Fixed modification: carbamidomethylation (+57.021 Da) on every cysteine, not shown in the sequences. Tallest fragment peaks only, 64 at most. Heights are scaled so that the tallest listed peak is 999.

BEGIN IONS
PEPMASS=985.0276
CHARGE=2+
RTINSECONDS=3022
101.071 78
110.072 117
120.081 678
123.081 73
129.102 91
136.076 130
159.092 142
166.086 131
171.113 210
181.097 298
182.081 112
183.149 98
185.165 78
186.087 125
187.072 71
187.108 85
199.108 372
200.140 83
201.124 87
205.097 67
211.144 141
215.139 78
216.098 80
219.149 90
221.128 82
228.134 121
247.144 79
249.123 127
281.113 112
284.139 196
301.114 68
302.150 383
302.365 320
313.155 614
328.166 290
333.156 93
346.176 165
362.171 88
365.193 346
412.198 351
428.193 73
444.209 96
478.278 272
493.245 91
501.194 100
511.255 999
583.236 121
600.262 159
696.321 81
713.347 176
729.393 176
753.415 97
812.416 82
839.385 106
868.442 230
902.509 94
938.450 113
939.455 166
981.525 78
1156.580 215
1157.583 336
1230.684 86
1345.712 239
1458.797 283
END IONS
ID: LNHIPIDVTNIDIPTFF
Chance of being right: 0.99
PTMs: none | Calculated monoisotopic mass: 1968.0357 Da | Intensity explained: 41% | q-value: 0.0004 | Protein's organism: Legionella pneumophila | Precursor neutral mass: 1968.041 Da | Order not fixed by the main ion series: L1-N2, P5-V8, T9-I11, P14-T15
Explained peaks:
110.072	immonium H
120.081	immonium F
166.086	y1
200.140	a2
228.134	b2
313.155	y2
328.166	internal-PTF-H2O
346.176	internal-PTF
365.193	b3
444.209	internal-TNID
478.278	b4
493.245	y4-H2O
511.255	y4
902.509	b8
1230.684	b11
1345.712	b12
1458.797	b13

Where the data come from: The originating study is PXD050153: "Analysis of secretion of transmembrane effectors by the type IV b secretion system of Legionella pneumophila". Origin (species): Legionella pneumophila. The sample was digested using trypsin. Mass spectrometer Q Exactive, fragmentation HCD.